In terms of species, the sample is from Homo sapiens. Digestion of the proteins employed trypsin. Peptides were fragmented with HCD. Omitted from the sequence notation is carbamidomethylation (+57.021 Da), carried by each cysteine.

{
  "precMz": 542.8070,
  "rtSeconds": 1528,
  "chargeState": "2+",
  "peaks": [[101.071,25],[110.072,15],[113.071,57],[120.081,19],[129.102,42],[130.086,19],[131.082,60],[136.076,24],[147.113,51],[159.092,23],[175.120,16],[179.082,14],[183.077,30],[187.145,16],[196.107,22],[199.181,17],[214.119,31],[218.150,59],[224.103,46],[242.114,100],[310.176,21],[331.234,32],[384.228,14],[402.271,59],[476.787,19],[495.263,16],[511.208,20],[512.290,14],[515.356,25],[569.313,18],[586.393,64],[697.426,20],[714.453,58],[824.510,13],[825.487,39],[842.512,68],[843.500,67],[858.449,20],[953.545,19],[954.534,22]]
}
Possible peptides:
1. [Carbamyl]-AQQQAIALAK	0.99
Modified residues: carbamylation on the N-terminus | Mass error: -3.9 ppm | Species: Homo sapiens | Precursor neutral mass: 1083.599 Da | Residues whose order the peaks leave open: A1-Q2
Peak labels: immonium Q (101.071) | y1-18 (129.102) | y1-17 (130.086) | y1 (147.113) | y2 (218.150) | y3 (331.234) | y4 (402.271) | y5 (515.356) | y6 (586.393) | y7-17 (697.426) | y7 (714.453) | y8-17 (825.487) | y8 (842.512) | y9-17 (953.545)